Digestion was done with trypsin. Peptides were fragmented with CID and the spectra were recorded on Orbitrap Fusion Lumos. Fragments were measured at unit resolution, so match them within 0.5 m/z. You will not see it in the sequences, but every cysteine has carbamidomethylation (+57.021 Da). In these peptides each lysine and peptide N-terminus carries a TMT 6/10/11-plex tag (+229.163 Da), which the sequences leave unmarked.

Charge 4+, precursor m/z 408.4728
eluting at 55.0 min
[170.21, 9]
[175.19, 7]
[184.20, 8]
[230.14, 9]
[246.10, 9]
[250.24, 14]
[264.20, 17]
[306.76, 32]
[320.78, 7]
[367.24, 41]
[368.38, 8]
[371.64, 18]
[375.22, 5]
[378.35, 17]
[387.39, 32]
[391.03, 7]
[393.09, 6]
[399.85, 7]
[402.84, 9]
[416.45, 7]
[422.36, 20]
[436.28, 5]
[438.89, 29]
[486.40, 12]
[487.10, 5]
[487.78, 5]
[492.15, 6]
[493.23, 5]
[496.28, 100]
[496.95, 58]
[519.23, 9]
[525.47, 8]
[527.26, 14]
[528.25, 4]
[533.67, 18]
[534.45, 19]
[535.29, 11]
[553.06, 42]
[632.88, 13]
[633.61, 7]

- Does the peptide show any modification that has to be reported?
  Negative.

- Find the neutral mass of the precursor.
  1629.862 Da, calculated as (m/z − 1.00728) × 4.

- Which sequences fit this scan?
  HCIDKSQER (prob. 99%)

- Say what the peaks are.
  y1	175.19
y4	519.23
y5(2+)	438.89
y6(2+)	496.28
y7(2+)	553.06
y8(2+)	632.88
y8(3+)	422.36
b1	367.24
b1(2+)	184.20
b2	527.26
b2(2+)	264.20
b3(2+)	320.78
b4(2+)	378.35
b8(3+)	486.40
b1 13C	368.38
b2 13C	528.25

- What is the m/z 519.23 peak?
  Ion y4 is the peak at m/z 519.23: the last 4 residues (SQER), charge 1+.

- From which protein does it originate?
  Argininosuccinate synthase (Ass1, P09034), residues 336 to 344.

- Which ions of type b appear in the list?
  b1, b2, b3, b4 and b8.